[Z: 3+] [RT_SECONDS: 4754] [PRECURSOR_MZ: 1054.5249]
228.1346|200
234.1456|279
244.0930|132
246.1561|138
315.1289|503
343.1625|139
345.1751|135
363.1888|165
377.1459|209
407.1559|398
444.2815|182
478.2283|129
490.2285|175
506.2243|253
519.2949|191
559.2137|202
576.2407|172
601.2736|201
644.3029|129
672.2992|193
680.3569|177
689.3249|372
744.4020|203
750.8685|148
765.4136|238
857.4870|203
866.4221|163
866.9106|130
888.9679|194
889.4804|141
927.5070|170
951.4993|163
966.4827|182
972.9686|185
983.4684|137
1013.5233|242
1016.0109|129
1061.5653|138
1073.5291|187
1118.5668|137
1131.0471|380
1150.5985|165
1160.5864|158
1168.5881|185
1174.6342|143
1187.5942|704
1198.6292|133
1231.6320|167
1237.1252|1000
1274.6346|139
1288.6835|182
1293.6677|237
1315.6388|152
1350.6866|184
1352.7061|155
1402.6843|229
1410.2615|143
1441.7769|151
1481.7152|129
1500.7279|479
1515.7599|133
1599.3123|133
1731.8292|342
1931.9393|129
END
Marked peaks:
1237.1252 → y23^2
1187.5942 → y22^2
315.1289 → b3
1131.0471 → y21^2
689.3249 → b6
1731.8292 → y16
234.1456 → y2
1293.6677 → y24^2
1402.6843 → y13
377.1459 → internal-DFN
559.2137 → b5-17
228.1346 → internal-NI
672.2992 → b6-17
1073.5291 → y20^2
1168.5881 → y11
1350.6866 → y25^2
966.4827 → y18^2
490.2285 → internal-DFNI
576.2407 → b5
363.1888 → y3
866.4221 → y16^2
1315.6388 → y12
983.4684 → y9
345.1751 → y3-18
1515.7599 → y14
244.0930 → internal-QD
1016.0109 → y19^2
1481.7152 → y27^2
1931.9393 → y18
Likeliest peptide: AQDFNIVLDDVSITDLSFGKDYTAAVESK 99%
PTMs: none
Chemical formula: C140H217N33O50
Monoisotopic mass: 3160.5452 Da
Precursor mass error: +2.4 ppm
Backbone bonds with an ion: 18 of 28
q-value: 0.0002
Neutral mass: 3160.553 Da
Order taken from the database: A1-Q2, S12-I13, T14-D15, G19-K20, D21-V26, S28-K29

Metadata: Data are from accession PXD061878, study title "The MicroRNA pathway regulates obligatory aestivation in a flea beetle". The sample analysed here came from Psylliodes chrysocephalus. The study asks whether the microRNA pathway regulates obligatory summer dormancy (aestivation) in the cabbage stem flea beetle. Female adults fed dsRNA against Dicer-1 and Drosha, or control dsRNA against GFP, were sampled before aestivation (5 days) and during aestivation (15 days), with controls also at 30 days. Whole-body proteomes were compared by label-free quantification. Recorded for this sample: material: whole body, adult females (pool of 4). Proteolytic enzyme: trypsin. Peptides were fragmented with HCD and the spectra were recorded on Q Exactive.